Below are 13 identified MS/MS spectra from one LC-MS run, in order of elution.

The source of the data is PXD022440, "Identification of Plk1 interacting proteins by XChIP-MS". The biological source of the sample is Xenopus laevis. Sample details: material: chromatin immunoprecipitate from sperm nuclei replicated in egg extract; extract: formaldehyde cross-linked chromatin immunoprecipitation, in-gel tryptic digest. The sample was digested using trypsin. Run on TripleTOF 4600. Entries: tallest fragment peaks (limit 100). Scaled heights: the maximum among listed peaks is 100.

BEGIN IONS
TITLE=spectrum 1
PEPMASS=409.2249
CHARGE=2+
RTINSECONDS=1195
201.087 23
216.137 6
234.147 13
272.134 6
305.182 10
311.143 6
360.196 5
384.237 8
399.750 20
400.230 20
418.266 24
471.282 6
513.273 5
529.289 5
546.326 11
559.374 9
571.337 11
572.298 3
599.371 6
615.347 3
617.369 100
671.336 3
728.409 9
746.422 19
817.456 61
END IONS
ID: AEAQLASK [99%]
Bonds covered: 6 of 7 | Order not shown by the fragments: A1-E2
Peaks accounted for:
617.369,y6
418.266,y4
201.087,b2
234.147,y2
546.326,y5
305.182,y3
216.137,y2-H2O
513.273,b5
529.289,y5-NH3
671.336,b7

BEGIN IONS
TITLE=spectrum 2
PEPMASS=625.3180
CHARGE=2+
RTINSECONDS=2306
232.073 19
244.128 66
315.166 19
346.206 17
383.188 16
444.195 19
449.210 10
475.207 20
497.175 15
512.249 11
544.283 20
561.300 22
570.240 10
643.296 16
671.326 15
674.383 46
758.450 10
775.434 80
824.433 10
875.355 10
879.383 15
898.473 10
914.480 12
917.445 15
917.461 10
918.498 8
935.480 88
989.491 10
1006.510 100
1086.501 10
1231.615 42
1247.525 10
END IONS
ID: SGVAC(+57.02)TLSQAQK [99%]
Bonds covered: 6 of 11 | Protein: Large ribosomal subunit protein uL6 (LOC108706570, A0A8J0TZY3) | Order not shown by the fragments: S1-V3, S8-Q9, A10-K12
Peaks accounted for:
1006.510,y9
775.434,y7
244.128,b3
674.383,y6
561.300,y5
544.283,y5-NH3
232.073,int. AC(+57.02)
315.166,b4
346.206,y3
671.326,b7-H2O
917.445,y8-H2O
989.491,y9-NH3
1086.501,b11-NH3

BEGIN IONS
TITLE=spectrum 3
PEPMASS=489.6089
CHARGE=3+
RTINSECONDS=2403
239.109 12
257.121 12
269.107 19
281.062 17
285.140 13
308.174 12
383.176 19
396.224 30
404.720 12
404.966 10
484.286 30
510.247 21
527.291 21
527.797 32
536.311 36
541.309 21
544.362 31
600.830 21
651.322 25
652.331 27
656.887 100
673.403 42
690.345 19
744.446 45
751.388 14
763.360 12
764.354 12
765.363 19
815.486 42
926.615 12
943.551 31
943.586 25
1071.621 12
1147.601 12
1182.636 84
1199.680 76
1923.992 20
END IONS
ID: GPLQQQAAEQIKR [90%]
Bonds covered: 8 of 12 | Protein: Succinate--CoA ligase [GDP-forming] subunit beta, mitochondrial (suclg2.L, Q2VPG9) | Order not shown by the fragments: G1-P2, Q10-R13
Peaks accounted for:
656.887,y11(2+)
1182.636,y10-NH3
1199.680,y10
744.446,y6
673.403,y5
815.486,y7
536.311,y9(2+)
527.797,y9-NH3(2+)
943.551,y8
544.362,y4
396.224,b4
652.331,b6
527.291,y9-H2O(2+)
1147.601,b11-NH3

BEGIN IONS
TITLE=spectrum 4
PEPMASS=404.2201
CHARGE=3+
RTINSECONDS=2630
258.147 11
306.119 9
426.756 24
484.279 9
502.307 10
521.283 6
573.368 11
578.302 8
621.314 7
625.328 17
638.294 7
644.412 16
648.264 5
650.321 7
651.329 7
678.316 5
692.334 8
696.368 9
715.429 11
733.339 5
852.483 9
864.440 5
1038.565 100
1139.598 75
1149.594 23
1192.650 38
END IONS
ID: ATADHAAALLEK [90%]
Bonds covered: 6 of 11 | Order not shown by the fragments: A3-D4, A8-K12
Peaks accounted for:
1038.565,y10
1139.598,y11
426.756,y8(2+)
644.412,y6
258.147,y2-H2O
573.368,y5
715.429,y7
852.483,y8
638.294,b7

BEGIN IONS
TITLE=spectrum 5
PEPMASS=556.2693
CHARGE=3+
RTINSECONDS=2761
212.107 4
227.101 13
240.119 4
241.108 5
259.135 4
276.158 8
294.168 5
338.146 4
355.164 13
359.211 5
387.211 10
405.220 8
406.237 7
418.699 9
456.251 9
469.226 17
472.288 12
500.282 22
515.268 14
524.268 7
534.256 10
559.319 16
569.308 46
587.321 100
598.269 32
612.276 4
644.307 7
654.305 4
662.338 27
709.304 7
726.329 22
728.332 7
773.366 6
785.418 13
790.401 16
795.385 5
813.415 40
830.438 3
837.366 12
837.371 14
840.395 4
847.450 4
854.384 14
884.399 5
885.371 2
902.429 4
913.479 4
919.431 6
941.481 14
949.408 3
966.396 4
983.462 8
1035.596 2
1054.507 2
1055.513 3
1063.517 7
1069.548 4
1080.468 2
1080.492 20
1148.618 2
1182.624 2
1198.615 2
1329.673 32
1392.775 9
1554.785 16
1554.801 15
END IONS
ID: RETLSPEQQEFM(+15.99)R [99%]
Bonds covered: 6 of 12 | Order not shown by the fragments: R1-L4, P6-E7, F11-R13
Peaks accounted for:
587.321,b5
569.308,b5-H2O
813.415,b7
598.269,y4
726.329,y5
500.282,b4
469.226,y3
559.319,a5
854.384,y6
941.481,b8
785.418,a7
355.164,int. PEQ
837.366,y6-NH3
472.288,a4
418.699,y6-H2O(2+)
709.304,y5-NH3
919.431,y7-CH4SO
795.385,b7-H2O
294.168,b5(2+)
359.211,a3
1069.548,b9
913.479,a8
966.396,y7-NH3
1080.468,y8

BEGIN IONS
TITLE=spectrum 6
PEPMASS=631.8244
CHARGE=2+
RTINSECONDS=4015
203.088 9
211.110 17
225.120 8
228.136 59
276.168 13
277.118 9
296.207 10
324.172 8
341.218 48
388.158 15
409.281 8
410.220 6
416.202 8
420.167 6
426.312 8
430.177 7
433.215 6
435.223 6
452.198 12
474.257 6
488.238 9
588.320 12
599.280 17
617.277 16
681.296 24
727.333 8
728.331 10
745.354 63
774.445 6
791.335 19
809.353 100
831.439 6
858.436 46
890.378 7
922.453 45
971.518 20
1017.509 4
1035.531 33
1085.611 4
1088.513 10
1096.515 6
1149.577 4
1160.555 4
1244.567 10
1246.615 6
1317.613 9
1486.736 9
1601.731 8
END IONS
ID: LNLIQEM(+15.99)ETR [99%]
Bonds covered: 8 of 9 | Protein: SURF1-like protein (XELAEV_18038369mg, A0A974C6S3) | Order not shown by the fragments: E6-M7
Peaks accounted for:
809.353,y6
745.354,y6-CH4SO
228.136,b2
341.218,b3
858.436,b7
922.453,y7
1035.531,y8
681.296,y5
971.518,y8-CH4SO
791.335,y6-H2O
211.110,b2-NH3
276.168,y2
1088.513,b9
1017.509,y8-H2O
1149.577,y9

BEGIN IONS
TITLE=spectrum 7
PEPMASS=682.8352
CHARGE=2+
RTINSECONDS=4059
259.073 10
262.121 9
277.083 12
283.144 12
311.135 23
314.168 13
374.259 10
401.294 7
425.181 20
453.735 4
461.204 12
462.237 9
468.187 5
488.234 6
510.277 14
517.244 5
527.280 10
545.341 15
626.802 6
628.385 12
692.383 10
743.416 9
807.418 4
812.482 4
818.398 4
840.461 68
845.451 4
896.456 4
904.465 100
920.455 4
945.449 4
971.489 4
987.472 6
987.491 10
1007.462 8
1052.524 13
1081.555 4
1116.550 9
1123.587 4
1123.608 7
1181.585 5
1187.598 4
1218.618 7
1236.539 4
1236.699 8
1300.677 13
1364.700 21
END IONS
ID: IAEM(+15.99)PDM(+15.99)GSILR [99%]
Bonds covered: 6 of 11 | Order not shown by the fragments: I1-E3, G8-S9, I10-R12
Peaks accounted for:
904.465,y8
840.461,y8-CH4SO
545.341,y5
314.168,b3
461.204,b4
628.385,y6-CH4SO
692.383,y6
1116.550,y10-CH4SO
743.416,y7-CH4SO
401.294,y3
517.244,y9-H2O(2+)
807.418,y7

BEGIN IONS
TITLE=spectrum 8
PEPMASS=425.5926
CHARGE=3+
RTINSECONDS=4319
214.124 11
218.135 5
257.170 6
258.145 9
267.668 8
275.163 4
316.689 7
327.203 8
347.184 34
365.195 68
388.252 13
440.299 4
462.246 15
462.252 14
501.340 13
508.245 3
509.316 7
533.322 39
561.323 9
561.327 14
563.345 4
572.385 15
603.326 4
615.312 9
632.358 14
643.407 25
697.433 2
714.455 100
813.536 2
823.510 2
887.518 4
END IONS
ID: HINPVAAALIQK [99%]
Bonds covered: 7 of 11 | Order not shown by the fragments: H1-N3, I10-K12
Peaks accounted for:
714.455,y7
365.195,b3
533.322,a5
347.184,b3-H2O
643.407,y6
462.246,b4
572.385,y5
632.358,b6
388.252,y3
501.340,y4
561.323,b5
258.145,y2-NH3
327.203,int. AAAL
887.518,b9
697.433,y7-NH3
813.536,y8

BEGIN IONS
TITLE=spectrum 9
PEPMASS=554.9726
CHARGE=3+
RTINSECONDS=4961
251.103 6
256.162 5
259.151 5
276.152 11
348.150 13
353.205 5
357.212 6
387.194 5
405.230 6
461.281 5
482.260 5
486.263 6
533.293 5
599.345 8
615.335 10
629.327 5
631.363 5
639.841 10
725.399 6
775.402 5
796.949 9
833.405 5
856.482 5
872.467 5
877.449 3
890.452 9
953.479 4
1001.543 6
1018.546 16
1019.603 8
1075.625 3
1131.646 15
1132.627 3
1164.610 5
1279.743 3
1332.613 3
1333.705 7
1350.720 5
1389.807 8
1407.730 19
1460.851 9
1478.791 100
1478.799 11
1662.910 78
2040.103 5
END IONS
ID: ALAEFLKDEIKEEK [99%]
Bonds covered: 8 of 13 | Order not shown by the fragments: A1-L2, D8-I10, K11-E12, E13-K14
Peaks accounted for:
1478.791,y12
1407.730,y11
1018.546,y8
1131.646,y9
276.152,y2
639.841,y10(2+)
890.452,y7
357.212,int. LKD
387.194,y3-H2O
256.162,b3
533.293,y4

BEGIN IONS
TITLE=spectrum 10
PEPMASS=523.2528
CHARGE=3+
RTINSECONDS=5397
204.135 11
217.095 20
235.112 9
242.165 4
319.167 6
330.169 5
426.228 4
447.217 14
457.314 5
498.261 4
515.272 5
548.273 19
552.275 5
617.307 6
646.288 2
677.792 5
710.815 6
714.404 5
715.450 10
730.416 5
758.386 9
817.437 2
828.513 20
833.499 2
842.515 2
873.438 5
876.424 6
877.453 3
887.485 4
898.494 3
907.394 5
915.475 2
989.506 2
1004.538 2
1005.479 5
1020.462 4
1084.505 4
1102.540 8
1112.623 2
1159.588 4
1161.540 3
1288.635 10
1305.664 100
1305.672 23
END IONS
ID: FDPERDFLTGADGK [90%]
Bonds covered: 6 of 13 | Order not shown by the fragments: F1-D2, P3-F7, G10-A11, G13-K14
Peaks accounted for:
1305.664,y12
548.273,y6
447.217,y5
204.135,y2
1288.635,y12-NH3
758.386,int. PERDFL
235.112,a2
319.167,y3
907.394,b7
1020.462,b8
1161.540,b10-NH3

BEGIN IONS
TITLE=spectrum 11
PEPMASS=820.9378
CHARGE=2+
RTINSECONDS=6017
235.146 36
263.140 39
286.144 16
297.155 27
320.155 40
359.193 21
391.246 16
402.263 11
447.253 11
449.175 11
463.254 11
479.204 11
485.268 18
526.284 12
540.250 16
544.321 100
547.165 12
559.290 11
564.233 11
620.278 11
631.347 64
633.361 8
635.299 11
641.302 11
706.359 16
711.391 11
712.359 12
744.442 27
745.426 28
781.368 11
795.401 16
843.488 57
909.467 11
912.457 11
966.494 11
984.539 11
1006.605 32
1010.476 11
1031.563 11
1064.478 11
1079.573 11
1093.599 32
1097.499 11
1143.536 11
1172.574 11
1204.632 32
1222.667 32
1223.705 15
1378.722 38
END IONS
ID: VYGVESYVLSPAQTK [99%]
Bonds covered: 7 of 14 | Protein: Sarcosine dehydrogenase, mitochondrial (XELAEV_18038290mg, A0A974H6T7) | Order not shown by the fragments: V1-Y2, V4-E5, V8-L9, S10-P11, A12-K15
Peaks accounted for:
631.347,y6
843.488,y8
320.155,b3
263.140,b2
1378.722,y13
235.146,a2
1204.632,y11-H2O
1093.599,y10
297.155,int. PAQ
359.193,y3-NH3
447.253,y4
463.254,int. SYVL
635.299,b6

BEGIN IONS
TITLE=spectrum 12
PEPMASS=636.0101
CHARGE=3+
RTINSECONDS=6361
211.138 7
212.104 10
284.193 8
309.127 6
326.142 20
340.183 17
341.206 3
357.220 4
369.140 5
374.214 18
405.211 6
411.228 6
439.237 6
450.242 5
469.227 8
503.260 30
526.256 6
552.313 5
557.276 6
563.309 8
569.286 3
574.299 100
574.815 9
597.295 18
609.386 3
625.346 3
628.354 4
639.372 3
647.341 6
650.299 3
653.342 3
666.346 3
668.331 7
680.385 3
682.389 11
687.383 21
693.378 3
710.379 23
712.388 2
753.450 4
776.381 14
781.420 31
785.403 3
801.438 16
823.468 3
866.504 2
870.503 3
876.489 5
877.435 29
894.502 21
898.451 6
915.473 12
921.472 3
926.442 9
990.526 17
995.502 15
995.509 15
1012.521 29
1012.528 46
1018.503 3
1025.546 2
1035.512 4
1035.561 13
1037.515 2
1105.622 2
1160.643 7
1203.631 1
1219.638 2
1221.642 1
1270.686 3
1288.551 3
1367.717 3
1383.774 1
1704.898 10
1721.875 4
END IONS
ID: IAPLEEGALPNNLAEAQR [99%]
Bonds covered: 10 of 17 | Protein: MGC69168 protein (slc25a13.L, Q6PCF1) | Order not shown by the fragments: I1-A2, P3-G7, A16-R18
Peaks accounted for:
574.299,y5
781.420,b8
503.260,y4
1012.521,y9
710.379,b7
894.502,b9
687.383,y6
374.214,y3
597.295,int. PLEEGA
801.438,y7
995.502,y9-NH3
915.473,y8
212.104,int. PN
563.309,y10(2+)
411.228,int. APLE
898.451,y8-NH3
439.237,int. LPNN
526.256,int. PLEEG
557.276,y5-NH3
876.489,b9-H2O
1721.875,y16
866.504,a9
1219.638,b12

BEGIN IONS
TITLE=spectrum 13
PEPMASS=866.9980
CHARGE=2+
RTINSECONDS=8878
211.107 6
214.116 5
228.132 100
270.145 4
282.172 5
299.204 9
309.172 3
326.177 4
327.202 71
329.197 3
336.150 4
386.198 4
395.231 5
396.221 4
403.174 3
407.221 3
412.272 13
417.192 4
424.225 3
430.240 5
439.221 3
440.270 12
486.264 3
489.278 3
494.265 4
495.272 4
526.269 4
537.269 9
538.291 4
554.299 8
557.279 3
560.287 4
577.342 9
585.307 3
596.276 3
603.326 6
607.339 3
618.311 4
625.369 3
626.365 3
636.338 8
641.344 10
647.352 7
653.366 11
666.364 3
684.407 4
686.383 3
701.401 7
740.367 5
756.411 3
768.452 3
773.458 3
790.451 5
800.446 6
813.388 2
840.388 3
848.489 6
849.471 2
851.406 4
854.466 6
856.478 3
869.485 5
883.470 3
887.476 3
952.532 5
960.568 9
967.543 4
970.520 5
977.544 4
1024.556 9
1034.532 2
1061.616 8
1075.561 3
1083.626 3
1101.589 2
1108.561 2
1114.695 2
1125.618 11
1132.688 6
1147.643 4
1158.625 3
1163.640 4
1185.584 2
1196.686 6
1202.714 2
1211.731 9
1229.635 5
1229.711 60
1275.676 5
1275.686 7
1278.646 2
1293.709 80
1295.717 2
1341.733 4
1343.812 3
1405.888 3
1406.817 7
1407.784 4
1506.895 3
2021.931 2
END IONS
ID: INVIPATGLNVFSM(+15.99)LK [99%]
Bonds covered: 9 of 15 | Order not shown by the fragments: I1-N2, P5-A6, N10-V11, S13-K16
Peaks accounted for:
228.132,b2
1293.709,y12
327.202,b3
1125.618,y10
641.344,y5
577.342,y5-CH4SO
299.204,a3
1024.556,y9
554.299,y10-H2O(2+)
647.352,y12(2+)
854.466,y7
211.107,b2-NH3
790.451,y7-CH4SO
1275.676,y12-H2O
967.543,y8
494.265,y4
270.145,int. PAT
1108.561,y10-NH3